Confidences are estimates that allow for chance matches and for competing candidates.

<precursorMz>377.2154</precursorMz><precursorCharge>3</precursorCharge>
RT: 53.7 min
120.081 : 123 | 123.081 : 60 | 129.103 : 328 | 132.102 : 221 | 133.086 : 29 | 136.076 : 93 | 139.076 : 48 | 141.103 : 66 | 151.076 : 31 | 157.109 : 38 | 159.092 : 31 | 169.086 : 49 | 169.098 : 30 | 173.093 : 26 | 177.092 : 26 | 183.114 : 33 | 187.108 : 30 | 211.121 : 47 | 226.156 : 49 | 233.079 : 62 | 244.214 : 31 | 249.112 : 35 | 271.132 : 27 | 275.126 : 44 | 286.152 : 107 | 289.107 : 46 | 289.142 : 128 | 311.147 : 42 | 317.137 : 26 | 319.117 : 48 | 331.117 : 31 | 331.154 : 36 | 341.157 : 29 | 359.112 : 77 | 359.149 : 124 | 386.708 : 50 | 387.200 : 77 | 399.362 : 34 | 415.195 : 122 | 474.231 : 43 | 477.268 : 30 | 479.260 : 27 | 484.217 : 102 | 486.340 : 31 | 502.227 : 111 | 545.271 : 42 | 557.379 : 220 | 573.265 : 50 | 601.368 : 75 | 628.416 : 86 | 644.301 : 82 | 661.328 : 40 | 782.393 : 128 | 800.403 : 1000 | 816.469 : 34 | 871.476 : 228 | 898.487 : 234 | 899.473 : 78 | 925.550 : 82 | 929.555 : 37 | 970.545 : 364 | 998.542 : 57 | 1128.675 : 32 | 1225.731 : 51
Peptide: REESAARVVL
Confidence: 99%
Runners-up: n/a
PTMs: none
Elemental formula: C47H84N16O16
Monoisotopic mass: 1128.6251 Da
Bond coverage: 8 of 9
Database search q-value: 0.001
What each peak is:
b7 800.40
a9 970.55
a8 871.48
y1 132.10
y5 557.38
b7-H2O 782.39
b3 415.20
b4 502.23
b2 286.15
b4-H2O 484.22
y6 628.42
b6 644.30
b8 899.47
a3 387.20
b9 998.54
b5 573.27
a4 474.23
a5 545.27
y4 486.34

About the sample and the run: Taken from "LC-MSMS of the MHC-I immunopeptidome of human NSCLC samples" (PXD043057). Source species: Homo sapiens. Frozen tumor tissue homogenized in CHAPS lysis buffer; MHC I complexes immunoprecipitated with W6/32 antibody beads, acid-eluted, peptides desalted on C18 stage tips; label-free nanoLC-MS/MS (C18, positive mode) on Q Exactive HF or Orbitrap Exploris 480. Sample details: material: lung tumor tissue; clinical group: non-small cell lung carcinoma; extract: MHC class I immunoprecipitation (W6/32), eluted peptides. Digestion: none; peptides measured without protease treatment.